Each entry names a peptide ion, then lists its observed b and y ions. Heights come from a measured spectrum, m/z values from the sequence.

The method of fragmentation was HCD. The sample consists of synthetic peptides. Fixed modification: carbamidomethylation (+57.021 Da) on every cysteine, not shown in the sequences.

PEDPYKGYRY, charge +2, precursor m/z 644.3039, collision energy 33
227.103/0.180 b2
338.182/0.020 y2
342.130/0.440 b3
343.685/0.010 y5++
425.216/0.030 y6++
439.182/0.020 b4
473.743/0.290 y7++
501.246/0.020 y3
531.256/0.130 y8++
553.767/0.020 b9++
558.267/0.290 y4
595.777/0.050 y9++
602.246/0.010 b5
686.362/0.240 y5
849.425/0.150 y6
946.478/1.000 y7
1061.505/0.160 y8
1190.548/0.100 y9

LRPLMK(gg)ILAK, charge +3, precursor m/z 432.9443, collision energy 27
147.113/0.690 y1
218.150/1.000 y2
240.668/0.130 b4++
270.192/0.410 b2
331.234/0.820 y3
427.257/0.400 b6++
444.318/0.770 y4
480.329/0.890 b4
483.799/0.270 b7++
514.320/0.210 y8++
592.371/0.850 y9++
611.370/0.670 b5
686.456/0.460 y5
853.508/0.220 b6

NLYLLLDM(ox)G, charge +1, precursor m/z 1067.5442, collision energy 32
223.075/0.120 y2
228.134/0.290 b2
338.102/0.170 y3
391.198/1.000 b3
451.186/0.080 y4
504.282/0.370 b4
564.270/0.050 y5
617.366/0.110 b5
677.354/0.010 y6
730.450/0.020 b6

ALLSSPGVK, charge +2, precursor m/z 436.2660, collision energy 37
147.113/0.090 y1
185.128/0.370 b2
246.181/0.100 y2
298.213/0.010 b3
303.203/0.090 y3
400.255/1.000 y4
487.287/0.220 y5
574.320/0.460 y6
687.404/0.430 y7
800.488/0.010 y8

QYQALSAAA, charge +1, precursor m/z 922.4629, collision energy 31
161.092/0.048 y2
292.129/0.762 b2
420.188/1.000 b3
491.225/0.929 b4
604.309/0.238 b5
691.341/0.119 b6
762.378/0.095 b7
833.415/0.095 b8

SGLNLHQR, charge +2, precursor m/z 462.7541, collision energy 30
145.061/0.080 b2
175.119/0.210 y1
258.145/0.190 b3
277.164/0.060 y4++
303.178/0.340 y2
334.185/0.310 y5++
372.188/0.190 b4
390.727/0.280 y6++
419.238/0.270 y7++
440.236/1.000 y3
485.272/0.070 b5
553.320/0.500 y4
622.331/0.070 b6
667.363/0.890 y5
750.389/0.020 b7
780.448/0.080 y6
837.469/0.030 y7

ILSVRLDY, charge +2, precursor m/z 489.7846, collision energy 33
182.081/0.090 y1
227.175/0.070 b2
566.293/0.030 y4
569.377/0.010 b5
665.362/0.050 y5
752.394/1.000 y6
797.488/0.030 b7
865.478/0.310 y7

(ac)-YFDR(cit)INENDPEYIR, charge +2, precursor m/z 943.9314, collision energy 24
175.119/0.370 y1
288.203/0.270 y2
353.150/0.240 b2
451.266/0.210 y3
468.177/0.240 b3
625.262/0.120 b4
677.362/0.650 y5
710.347/0.070 y11++
738.346/0.220 b5
792.389/0.230 y6
841.394/0.090 y13++
906.432/0.270 y7
1035.474/0.140 y8
1149.517/1.000 y9
1262.601/0.360 y10

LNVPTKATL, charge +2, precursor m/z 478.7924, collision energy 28
132.102/0.050 y1
228.134/1.000 b2
233.150/0.030 y2
315.695/0.080 y6++
327.203/0.220 b3
365.229/0.020 y7++
432.282/0.060 y4
533.329/0.050 y5
630.382/0.860 y6
724.435/0.020 b7
729.451/0.180 y7
825.483/0.030 b8
843.493/0.040 y8

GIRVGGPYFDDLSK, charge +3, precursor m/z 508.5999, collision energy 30
147.113/0.220 y1
171.113/0.060 b2
234.145/0.160 y2
270.666/0.020 b6++
319.193/0.240 b7++
327.214/0.050 b3
347.229/0.090 y3
362.679/0.080 y6++
400.724/0.030 b8++
426.282/0.020 b4
462.256/0.150 y4
483.304/0.060 b5
492.737/0.100 y8++
540.325/1.000 b6
577.283/0.400 y5
637.378/0.020 b7
677.344/0.120 y12++
724.351/0.620 y6
800.441/0.250 b8
887.415/0.230 y7
1177.564/0.010 b11